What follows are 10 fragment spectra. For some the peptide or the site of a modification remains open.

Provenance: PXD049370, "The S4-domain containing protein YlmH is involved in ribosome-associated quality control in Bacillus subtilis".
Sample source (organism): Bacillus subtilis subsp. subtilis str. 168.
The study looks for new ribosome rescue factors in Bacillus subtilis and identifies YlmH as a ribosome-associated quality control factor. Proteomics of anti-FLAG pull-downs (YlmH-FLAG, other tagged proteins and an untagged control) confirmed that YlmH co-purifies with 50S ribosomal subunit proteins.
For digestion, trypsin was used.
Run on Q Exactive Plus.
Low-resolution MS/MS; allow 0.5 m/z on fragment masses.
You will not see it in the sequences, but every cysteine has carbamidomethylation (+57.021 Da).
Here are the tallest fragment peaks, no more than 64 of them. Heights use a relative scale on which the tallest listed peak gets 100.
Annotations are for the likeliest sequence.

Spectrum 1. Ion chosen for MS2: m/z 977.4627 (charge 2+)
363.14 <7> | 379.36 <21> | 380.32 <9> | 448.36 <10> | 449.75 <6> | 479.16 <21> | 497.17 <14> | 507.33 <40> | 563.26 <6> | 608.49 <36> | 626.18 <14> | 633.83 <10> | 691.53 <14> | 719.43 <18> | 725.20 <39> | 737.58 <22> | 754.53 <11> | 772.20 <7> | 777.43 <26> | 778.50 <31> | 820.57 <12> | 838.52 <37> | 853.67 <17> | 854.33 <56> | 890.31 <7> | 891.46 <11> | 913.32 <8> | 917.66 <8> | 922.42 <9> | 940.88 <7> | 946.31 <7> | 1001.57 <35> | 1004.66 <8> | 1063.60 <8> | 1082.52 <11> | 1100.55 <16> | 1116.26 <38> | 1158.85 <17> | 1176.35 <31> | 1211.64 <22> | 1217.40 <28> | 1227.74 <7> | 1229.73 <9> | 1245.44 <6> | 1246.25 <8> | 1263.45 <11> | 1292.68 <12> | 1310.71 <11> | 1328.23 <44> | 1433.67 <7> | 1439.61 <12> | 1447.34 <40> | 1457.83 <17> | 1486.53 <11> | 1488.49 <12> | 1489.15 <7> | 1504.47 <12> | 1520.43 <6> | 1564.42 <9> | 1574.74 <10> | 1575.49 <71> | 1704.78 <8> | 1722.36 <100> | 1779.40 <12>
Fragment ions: 1575.49 -> b15, 854.33 -> b8, 1447.34 -> b13, 507.33 -> y5, 725.20 -> b7, 1116.26 -> b10, 838.52 -> y8, 608.49 -> y6, 1001.57 -> y9, 1217.40 -> b11, 1211.64 -> y11-18, 737.58 -> y7, 379.36 -> y3, 479.16 -> b5-18, 719.43 -> y7-18, 1457.83 -> y13, 1100.55 -> y10, 626.18 -> b6, 497.17 -> b5, 1439.61 -> y13-18, 1504.47 -> b14, 1486.53 -> b14-18, 1082.52 -> y10-18, 1310.71 -> y12-18, 1229.73 -> y11, 1704.78 -> b16-18
Suggested sequence: [+27.9949]-GNPTVEVEVYTETGAFGR (fairly high)

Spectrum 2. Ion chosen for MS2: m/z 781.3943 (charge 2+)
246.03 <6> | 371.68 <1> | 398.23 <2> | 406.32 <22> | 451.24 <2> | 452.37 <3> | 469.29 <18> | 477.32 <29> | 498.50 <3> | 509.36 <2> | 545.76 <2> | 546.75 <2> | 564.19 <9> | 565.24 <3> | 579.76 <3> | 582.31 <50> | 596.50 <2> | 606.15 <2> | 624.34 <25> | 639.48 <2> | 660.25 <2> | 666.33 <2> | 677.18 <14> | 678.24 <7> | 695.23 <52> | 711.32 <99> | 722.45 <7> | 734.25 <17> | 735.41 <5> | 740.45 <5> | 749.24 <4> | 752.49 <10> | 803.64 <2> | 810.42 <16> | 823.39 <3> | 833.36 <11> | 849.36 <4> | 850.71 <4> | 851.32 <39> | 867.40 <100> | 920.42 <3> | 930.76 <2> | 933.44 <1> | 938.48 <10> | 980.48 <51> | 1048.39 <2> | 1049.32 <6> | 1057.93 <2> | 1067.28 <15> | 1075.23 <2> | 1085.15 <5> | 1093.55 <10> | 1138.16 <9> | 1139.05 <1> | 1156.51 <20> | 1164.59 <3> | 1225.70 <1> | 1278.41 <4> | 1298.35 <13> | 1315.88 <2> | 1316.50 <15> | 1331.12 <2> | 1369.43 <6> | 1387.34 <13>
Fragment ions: 867.40 -> y8, 711.32 -> y6, 695.23 -> b7, 980.48 -> y9, 582.31 -> b6, 851.32 -> b9, 477.32 -> y4, 624.34 -> y5, 406.32 -> y3, 1156.51 -> b12, 469.29 -> b5, 734.25 -> b8-18, 810.42 -> y7, 1316.50 -> b13, 833.36 -> b9-18, 752.49 -> b8, 938.48 -> b10, 1093.55 -> y10, 564.19 -> b6-18, 246.03 -> y2, 849.36 -> y8-18, 452.37 -> b5-17, 1164.59 -> y11, 920.42 -> b10-18, 666.33 -> y13-18(2+), 606.15 -> y5-18, 451.24 -> b5-18, 398.23 -> b4
Suggested sequence: [+42.0106]-LGANAILGVSM[+15.9949]ACAR (medium)

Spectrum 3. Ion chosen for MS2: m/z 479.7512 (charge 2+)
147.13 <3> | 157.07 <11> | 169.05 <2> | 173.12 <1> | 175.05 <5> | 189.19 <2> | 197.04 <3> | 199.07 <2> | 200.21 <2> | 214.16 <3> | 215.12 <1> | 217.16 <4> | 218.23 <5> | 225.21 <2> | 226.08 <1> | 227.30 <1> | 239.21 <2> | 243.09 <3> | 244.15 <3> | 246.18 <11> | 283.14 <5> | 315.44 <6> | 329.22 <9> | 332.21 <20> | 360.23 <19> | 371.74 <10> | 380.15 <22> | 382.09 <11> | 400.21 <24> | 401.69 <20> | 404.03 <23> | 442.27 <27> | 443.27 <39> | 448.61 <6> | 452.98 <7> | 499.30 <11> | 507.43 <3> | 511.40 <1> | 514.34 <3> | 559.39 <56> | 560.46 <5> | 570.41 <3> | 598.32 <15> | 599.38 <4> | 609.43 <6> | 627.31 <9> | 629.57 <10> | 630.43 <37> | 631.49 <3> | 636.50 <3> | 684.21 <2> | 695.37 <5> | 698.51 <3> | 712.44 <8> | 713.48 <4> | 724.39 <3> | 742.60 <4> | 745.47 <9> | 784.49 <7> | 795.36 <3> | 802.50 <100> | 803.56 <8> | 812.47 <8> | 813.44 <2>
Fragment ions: 802.50 -> y8, 559.39 -> y5, 443.27 -> y4-17, 630.43 -> y6, 442.27 -> y4-18, 400.21 -> b5, 332.21 -> y3, 401.69 -> y8(2+), 157.07 -> b2, 499.30 -> b6, 745.47 -> y7, 329.22 -> b4, 627.31 -> b7, 812.47 -> b9, 803.56 -> y8 M+1, 609.43 -> b7-18, 560.46 -> y5 M+1, 218.23 -> y2, 631.49 -> y6 M+1, 214.16 -> b3, 795.36 -> b9-17, 147.13 -> y1, 724.39 -> b8-17, 813.44 -> b9 M+1
Suggested sequence: GVGDAVQNAK (high)

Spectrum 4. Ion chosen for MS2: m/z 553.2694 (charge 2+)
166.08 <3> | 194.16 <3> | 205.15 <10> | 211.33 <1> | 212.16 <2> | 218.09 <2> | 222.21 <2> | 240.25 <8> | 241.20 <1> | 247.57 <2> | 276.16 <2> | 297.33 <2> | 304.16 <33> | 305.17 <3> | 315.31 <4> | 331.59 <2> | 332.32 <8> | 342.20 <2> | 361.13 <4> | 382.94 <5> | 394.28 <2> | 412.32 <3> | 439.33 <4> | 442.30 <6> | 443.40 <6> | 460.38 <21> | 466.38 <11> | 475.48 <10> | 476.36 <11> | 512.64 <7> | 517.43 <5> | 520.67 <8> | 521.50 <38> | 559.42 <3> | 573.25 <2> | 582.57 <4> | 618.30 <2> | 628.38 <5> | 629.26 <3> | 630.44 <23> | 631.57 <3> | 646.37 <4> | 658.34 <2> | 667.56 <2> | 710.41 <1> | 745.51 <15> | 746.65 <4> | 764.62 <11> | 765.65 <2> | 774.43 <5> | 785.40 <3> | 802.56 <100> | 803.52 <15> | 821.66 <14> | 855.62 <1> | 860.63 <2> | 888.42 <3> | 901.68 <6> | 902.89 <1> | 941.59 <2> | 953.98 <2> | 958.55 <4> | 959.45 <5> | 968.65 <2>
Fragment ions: 802.56 -> y8, 304.16 -> b3, 630.44 -> y6, 460.38 -> y4, 745.51 -> y7, 803.52 -> y8 M+1, 476.36 -> b5, 205.15 -> b2, 332.32 -> y3, 901.68 -> y9, 628.38 -> b7-18, 959.45 -> b10, 774.43 -> b8, 958.55 -> y10, 315.31 -> y3-17, 646.37 -> b7, 746.65 -> y7 M+1, 785.40 -> y8-17, 631.57 -> y6 M+1, 559.42 -> y5, 888.42 -> b9, 629.26 -> b7-18 M+1, 276.16 -> a3
Suggested sequence: M[+15.9949]GVGDAVQNAK (high)

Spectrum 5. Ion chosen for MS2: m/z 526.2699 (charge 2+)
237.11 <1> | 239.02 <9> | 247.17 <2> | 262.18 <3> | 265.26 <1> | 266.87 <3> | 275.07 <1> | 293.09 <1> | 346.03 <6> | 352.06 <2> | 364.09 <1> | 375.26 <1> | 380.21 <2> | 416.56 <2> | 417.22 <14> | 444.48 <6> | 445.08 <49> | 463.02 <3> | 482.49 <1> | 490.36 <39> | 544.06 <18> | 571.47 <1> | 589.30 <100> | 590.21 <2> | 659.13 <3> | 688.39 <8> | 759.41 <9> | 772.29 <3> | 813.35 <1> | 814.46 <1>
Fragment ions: 589.30 -> y5, 490.36 -> y4, 759.41 -> y7, 688.39 -> y6, 346.03 -> b3-18, 262.18 -> y2, 772.29 -> b7-18, 590.21 -> y5 M+1, 375.26 -> y3
Suggested sequence: EYAVVN[+0.9840]LDK (high)

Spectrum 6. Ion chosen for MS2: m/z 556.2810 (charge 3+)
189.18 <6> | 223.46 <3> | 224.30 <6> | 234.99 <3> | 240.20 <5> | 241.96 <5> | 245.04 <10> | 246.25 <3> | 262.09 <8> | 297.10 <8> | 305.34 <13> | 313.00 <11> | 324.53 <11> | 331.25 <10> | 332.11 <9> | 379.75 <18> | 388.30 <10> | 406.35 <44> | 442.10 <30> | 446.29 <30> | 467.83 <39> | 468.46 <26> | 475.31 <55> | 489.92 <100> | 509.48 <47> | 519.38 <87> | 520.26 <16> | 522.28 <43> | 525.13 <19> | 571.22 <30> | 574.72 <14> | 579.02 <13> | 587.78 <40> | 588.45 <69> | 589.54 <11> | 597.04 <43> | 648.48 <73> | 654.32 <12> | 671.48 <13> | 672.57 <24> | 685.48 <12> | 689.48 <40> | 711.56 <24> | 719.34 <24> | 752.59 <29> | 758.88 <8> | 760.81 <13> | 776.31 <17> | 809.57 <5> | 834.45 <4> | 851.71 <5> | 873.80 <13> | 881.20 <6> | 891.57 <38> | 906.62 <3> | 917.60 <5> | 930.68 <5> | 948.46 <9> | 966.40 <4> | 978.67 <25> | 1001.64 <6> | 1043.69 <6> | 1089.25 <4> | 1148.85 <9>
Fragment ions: 489.92 -> y10(2+), 519.38 -> y5, 648.48 -> y6, 588.45 -> b5, 475.31 -> b4, 406.35 -> y4, 597.04 -> y12(2+), 689.48 -> b6, 891.57 -> y9 or b8, 446.29 -> y9(2+) or b8(2+), 978.67 -> y10, 520.26 -> y5 M+1, 760.81 -> y15(2+) or b15(2+), 305.34 -> y3, 671.48 -> b6-18, 589.54 -> b5 M+1, 388.30 -> y4-18, 948.46 -> b9, 262.09 -> b2, 1001.64 -> b10-18
Suggested sequence: FNNVLTSN[+0.9840]GAEITGTK (high)

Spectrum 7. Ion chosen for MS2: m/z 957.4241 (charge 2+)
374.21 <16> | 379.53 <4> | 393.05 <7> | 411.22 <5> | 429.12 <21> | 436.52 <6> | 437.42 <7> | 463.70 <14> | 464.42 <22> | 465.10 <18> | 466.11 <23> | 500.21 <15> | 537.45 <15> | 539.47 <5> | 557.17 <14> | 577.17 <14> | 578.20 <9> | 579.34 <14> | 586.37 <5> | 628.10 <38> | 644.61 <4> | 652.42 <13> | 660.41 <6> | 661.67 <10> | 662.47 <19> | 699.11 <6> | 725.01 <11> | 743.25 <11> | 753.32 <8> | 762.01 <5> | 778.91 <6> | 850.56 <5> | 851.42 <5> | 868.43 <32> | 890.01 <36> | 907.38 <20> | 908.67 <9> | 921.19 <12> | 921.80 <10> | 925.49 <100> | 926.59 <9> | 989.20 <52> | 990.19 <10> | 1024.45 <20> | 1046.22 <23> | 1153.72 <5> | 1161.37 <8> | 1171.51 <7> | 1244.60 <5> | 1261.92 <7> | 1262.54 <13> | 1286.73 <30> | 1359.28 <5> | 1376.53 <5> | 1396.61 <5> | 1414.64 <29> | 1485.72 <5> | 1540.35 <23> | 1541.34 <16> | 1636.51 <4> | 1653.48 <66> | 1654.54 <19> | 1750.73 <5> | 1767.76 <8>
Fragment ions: 925.49 -> y8, 1653.48 -> b16, 989.20 -> b10, 628.10 -> b7, 890.01 -> b9, 868.43 -> y7, 1286.73 -> y11, 1414.64 -> y13, 1540.35 -> b15, 1046.22 -> b11, 429.12 -> b4, 1024.45 -> y9, 907.38 -> y8-18, 1654.54 -> b16 M+1, 1541.34 -> b15 M+1, 374.21 -> y3, 537.45 -> y4, 500.21 -> b5, 557.17 -> b6, 652.42 -> y5, 1262.54 -> b13, 743.25 -> b8, 990.19 -> b10 M+1, 926.59 -> y8 M+1, 1767.76 -> b17, 1161.37 -> b12, 753.32 -> y6, 1171.51 -> y10, 778.91 -> y15(2+), 1750.73 -> b17-17, 851.42 -> y7-17, 1396.61 -> y13-18, 1244.60 -> b13-18, 411.22 -> b4-18, 1485.72 -> y14, 586.37 -> y10(2+)
Suggested sequence: [+27.9949]-EAEAAGADFVGDTDYINK (fairly high)

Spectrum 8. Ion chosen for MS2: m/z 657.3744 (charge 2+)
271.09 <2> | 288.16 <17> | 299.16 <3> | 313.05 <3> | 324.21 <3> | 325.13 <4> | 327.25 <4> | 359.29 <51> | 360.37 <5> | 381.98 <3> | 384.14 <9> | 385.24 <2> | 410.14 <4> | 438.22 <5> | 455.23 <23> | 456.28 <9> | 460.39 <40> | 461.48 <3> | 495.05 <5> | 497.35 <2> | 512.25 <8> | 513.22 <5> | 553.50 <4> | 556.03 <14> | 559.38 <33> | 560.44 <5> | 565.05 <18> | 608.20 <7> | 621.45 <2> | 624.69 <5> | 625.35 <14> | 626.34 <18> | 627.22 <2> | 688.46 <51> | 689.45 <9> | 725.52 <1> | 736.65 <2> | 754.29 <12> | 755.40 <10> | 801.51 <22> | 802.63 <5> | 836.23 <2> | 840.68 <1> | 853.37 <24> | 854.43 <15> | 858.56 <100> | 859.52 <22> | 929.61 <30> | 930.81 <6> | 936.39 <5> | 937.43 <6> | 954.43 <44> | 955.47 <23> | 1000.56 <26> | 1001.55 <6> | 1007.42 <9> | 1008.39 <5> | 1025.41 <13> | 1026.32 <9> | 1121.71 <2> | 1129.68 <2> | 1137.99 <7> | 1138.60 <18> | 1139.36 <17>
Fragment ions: 858.56 -> y8, 359.29 -> y3, 688.46 -> y6, 460.39 -> y4, 559.38 -> y5, 929.61 -> y9, 1000.56 -> y10, 859.52 -> y8 M+1, 801.51 -> y7, 626.34 -> b7, 288.16 -> y2, 755.40 -> b8, 456.28 -> b5, 689.45 -> y6 M+1, 1001.55 -> y10 M+1, 930.81 -> y9 M+1, 937.43 -> b10-18, 438.22 -> b5-18, 560.44 -> y5 M+1, 802.63 -> y7 M+1, 360.37 -> y3 M+1, 461.48 -> y4 M+1, 1129.68 -> y11, 385.24 -> b4, 1121.71 -> b12-18, 627.22 -> b7 M+1
Suggested sequence: ALQ[+0.9840]AAGLEVTAIR (fairly high)

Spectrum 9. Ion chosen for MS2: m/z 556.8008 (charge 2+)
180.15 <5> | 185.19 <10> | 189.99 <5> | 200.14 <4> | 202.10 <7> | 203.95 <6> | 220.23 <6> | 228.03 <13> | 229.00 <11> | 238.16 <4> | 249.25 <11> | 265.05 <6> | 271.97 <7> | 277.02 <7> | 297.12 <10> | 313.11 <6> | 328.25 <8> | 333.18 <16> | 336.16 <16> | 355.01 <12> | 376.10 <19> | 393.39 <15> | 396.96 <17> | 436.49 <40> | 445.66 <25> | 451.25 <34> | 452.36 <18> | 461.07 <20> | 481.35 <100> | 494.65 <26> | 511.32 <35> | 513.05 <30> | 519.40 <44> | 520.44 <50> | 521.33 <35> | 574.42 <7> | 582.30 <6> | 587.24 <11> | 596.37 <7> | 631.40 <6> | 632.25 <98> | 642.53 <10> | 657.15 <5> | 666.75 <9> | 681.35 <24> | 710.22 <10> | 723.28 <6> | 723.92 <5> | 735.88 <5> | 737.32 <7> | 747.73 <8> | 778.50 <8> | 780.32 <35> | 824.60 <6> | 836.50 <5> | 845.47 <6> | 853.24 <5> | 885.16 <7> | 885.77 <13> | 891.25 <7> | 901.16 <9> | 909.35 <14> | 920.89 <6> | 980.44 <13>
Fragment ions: 481.35 -> b5, 632.25 -> y6, 780.32 -> b8, 681.35 -> b7, 333.18 -> y3, 909.35 -> b9, 980.44 -> b10, 228.03 -> b2, 297.12 -> a3, 203.95 -> y2, 582.30 -> b6, 200.14 -> a2
Suggested sequence: NIPGVTVVEAN (high)

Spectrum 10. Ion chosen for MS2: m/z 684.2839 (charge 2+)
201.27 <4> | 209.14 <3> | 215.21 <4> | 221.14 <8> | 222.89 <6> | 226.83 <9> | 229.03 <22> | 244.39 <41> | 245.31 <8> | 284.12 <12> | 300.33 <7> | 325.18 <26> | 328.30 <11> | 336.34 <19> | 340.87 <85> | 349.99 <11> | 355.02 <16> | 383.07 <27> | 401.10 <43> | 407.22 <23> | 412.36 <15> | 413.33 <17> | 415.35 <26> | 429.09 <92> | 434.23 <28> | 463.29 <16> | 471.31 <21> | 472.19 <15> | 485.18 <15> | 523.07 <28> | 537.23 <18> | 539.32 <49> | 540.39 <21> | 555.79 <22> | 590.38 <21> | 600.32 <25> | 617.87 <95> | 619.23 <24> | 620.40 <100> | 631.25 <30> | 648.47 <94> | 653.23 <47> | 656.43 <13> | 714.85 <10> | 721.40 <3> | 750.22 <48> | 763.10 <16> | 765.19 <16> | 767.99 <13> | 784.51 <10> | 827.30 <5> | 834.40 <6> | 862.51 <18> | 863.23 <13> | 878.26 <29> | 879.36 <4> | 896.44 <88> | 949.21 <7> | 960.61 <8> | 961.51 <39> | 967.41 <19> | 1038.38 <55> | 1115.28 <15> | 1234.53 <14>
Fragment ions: 896.44 -> y9, 1038.38 -> y11, 653.23 -> y6, 401.10 -> b4, 961.51 -> b10, 600.32 -> b7, 407.22 -> y4, 967.41 -> y10, 862.51 -> b9, 1234.53 -> b13, 834.40 -> a9, 201.27 -> b2
Suggested sequence: EAEAAGADFVGDTD (high)